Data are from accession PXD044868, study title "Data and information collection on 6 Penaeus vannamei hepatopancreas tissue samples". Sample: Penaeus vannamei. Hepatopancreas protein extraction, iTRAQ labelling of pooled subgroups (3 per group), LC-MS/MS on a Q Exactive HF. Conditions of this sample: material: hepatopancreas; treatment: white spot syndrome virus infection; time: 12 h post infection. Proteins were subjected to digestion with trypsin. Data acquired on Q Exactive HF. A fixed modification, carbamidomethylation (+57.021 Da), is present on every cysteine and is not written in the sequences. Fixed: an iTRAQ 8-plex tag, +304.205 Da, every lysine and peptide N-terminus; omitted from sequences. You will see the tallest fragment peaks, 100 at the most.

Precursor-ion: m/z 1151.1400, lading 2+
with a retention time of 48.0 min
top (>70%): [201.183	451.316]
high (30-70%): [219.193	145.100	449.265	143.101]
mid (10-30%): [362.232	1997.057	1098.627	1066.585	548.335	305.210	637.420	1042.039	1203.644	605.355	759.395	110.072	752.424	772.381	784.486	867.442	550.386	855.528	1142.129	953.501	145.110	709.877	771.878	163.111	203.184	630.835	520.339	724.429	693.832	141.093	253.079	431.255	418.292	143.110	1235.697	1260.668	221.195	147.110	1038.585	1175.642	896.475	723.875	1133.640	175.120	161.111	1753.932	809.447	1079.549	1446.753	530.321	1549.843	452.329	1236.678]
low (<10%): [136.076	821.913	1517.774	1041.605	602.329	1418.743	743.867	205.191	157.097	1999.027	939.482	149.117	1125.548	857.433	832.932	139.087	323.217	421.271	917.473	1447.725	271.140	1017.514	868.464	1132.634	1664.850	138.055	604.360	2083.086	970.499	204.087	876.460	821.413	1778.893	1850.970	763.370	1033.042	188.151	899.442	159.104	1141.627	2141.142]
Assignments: 451.32 y1, 550.39 y2, 637.42 y3, 784.49 y4, 855.53 y5, 1041.61 y6, 1098.63 y7, 1235.70 y8, 1549.84 y12, 1753.93 y14, 362.23 b1, 449.27 b2, 548.34 b3, 605.36 b4, 752.42 b5, 809.45 b6, 896.48 b7, 953.50 b8, 1066.59 b9, 1203.64 b10, 602.33 b10^2, 1260.67 b11, 630.84 b11^2, 1446.75 b12, 723.88 b12^2, 1517.77 b13, 759.40 b13^2, 1664.85 b14, 832.93 b14^2, 1850.97 b16, 868.46 y14-18^2, 431.26 b2-18, 530.32 b3-18, 867.44 b15-18^2, 421.27 a2, 520.34 a3, 724.43 a5, 1038.59 a9, 1175.64 a10, 1418.74 a12, 1142.13 p-18^2, 157.10 VG internal, 110.07 imm H
Match: GSVGFGSGLHGWAFSVK
Reliability: 99%
Also possible: nothing close
Modifications: only the fixed ones
Precursor error: +5.5 ppm
Share of listed intensity explained: 49%
Residues whose order the peaks leave open: none